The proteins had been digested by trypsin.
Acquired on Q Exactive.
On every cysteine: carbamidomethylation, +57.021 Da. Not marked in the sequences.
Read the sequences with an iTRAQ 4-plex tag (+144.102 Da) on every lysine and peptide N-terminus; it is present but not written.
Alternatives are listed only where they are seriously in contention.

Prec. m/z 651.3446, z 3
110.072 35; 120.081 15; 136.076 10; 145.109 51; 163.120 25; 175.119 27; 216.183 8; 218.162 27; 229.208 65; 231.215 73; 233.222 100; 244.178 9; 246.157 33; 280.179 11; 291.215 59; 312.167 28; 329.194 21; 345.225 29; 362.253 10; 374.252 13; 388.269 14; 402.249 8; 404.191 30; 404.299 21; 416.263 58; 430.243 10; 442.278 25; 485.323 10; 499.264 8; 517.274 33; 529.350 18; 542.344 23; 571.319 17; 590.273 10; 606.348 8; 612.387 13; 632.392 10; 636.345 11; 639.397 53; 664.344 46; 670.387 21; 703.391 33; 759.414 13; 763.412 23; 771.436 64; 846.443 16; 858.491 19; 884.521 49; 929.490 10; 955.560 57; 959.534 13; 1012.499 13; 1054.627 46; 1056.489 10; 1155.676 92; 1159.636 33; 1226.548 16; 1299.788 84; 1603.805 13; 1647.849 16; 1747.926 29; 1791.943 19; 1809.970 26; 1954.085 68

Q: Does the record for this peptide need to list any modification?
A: Yes, modified as follows: oxidation on M14.

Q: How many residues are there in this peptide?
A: 15 amino acid residues.

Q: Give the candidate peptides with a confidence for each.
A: GSDLFVTTHFPPAM(+15.99)K
Confidence: 98%
Competing matches: none found

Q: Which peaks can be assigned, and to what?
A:
291.215  y1
703.391  y5
404.191  b3
517.274  b4
664.344  b5
763.412  b6
374.252  y2-CH4SO
542.344  y4-CH4SO
639.397  y5-CH4SO
499.264  b4-H2O
846.443  b7-H2O
636.345  a5
110.072  imm(H)
120.081  imm(F)
145.109  whole tag

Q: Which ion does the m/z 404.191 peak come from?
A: At m/z 404.191: b3, corresponding to the first 3 residues (GSD), charge 1+.